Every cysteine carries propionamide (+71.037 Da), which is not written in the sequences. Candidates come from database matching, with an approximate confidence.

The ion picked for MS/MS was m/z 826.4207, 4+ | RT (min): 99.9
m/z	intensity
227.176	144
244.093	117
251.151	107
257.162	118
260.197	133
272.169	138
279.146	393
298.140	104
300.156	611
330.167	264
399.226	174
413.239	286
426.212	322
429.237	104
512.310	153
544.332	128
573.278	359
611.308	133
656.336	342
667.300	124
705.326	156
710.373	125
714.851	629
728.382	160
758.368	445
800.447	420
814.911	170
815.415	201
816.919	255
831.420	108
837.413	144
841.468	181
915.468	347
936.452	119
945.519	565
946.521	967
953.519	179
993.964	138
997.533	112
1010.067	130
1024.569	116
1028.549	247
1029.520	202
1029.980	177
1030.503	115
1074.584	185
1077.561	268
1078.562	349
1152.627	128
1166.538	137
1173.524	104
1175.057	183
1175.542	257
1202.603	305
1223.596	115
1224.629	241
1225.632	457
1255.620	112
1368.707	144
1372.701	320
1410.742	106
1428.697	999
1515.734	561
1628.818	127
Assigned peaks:
- 260.197: y2 +LK
- 544.332: y4 +HF
- 800.447: y7 +GAQ
- 915.468: y8 +D
- 1028.549: y9 +L
- 1202.603: y10 +C
- 1428.697: y12 +PE
- 714.851: y12^2
- 1515.734: y13 +S
- 758.368: y13^2
- 1628.818: y14 +L
- 814.911: y14^2
- 936.452: y16^2 +NE
- 993.964: y17^2 +D
- 1175.057: y21^2
- 300.156: b3 +ADI
- 413.239: b4 +I
- 512.310: b5 +V
- 728.382: b7 +SE
- 841.468: b8 +L
- 1166.538: y21-NH3^2
- 710.373: b7-H2O
- 227.176: internal II
- 244.093: internal NE
- 330.167: internal SEL
- 429.237: internal IVSE
- 815.415: y14^2+i
Putative peptide: ADIIVSELLGSFADNELSPECLDGAQHFLK
ID confidence: 90%
Formula: C146H228N36O49S
Precursor error: +10.9 ppm
Matched intensity: 47%
Bond coverage: 17 of 29
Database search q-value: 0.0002
Source protein: Protein arginine N-methyltransferase 5 (PRMT5, O14744)
Protein's organism: Homo sapiens
Order not fixed by the main ion series: A1-I3, S6-E7, G10-A13, N15-E16, P19-E20, G24-Q26, H27-F28, L29-K30

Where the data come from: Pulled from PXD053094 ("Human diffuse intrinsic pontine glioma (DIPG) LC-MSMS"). The sample was prepared from Homo sapiens. The sample: material: anti-Flag immunoprecipitate from whole-cell lysate; extract: Flag affinity pull-down, SDS-PAGE gel bands. The protease here was trypsin. Instrument = Q Exactive HF; fragmentation = HCD.